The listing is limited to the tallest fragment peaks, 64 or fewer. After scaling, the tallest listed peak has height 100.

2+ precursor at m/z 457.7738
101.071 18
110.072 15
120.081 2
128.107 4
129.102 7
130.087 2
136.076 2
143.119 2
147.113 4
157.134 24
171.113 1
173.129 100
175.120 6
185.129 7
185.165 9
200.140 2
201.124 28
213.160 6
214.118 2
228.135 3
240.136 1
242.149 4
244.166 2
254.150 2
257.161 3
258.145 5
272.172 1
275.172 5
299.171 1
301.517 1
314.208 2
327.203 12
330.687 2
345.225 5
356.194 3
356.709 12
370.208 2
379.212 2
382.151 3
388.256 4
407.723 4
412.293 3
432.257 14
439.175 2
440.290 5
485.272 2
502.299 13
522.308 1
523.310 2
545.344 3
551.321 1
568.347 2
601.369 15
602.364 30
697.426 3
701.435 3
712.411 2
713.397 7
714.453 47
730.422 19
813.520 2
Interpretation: ALQGISGLR, firm, 99%
Mods: none | Share of listed intensity explained: 31% | Bonds covered: 6 of 8 | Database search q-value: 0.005 | From protein: Serine palmitoyltransferase 1 (SPTLC1, A0A8V0Y257) | Residues: 377-385 | Protein's organism: Gallus gallus | Residues the ladder does not order: A1-L2, G7-L8
Assignments:
  602.364 y6+
  157.134 a2+
  730.422 y7+
  101.071 imm(Q)
  432.257 y4+
  356.709 y7-H2O++
  713.397 y7-NH3+
  185.129 b2+
  175.120 y1+
  258.145 int. GIS
  345.225 y3+
  545.344 y5+
  712.411 y7-H2O+
  370.208 b4+
  240.136 int. GIS-H2O
  299.171 int. LQG

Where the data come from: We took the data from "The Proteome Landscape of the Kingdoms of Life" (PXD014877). Recorded for this sample: organism: Gallus gallus; fraction: high-pH fraction 7. Proteins were cut into peptides with trypsin. Instrument = Q Exactive; fragmentation = HCD.